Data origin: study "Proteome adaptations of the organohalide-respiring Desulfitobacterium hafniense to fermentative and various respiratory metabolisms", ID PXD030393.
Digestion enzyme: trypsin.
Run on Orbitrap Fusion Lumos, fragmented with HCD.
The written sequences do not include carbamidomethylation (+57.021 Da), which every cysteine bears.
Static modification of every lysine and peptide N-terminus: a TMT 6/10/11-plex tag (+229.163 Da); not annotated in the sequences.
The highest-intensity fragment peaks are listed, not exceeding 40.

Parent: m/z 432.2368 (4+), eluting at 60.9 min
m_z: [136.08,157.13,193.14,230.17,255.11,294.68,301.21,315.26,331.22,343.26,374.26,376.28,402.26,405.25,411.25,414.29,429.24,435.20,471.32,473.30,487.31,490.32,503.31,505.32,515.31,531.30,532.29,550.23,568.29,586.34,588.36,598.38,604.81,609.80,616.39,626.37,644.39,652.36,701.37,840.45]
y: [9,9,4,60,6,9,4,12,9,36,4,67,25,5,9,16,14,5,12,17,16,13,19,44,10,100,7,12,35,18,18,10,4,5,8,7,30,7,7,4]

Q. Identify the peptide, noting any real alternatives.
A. LAGDDRYDTNK [0.99]

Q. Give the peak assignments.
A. Imm-Y (136.08); whole tag (230.17); a1 (315.26); b1 (343.26); y1 (376.28); b2 (414.29); b6^2 (429.24); int. DRY (435.20); b3 (471.32); y2-17 (473.30); y2 (490.32); int. DDRY (550.23); b8^2 (568.29); b4 (586.34); b9-18^2 (609.80); b5 (701.37); b6-17 (840.45)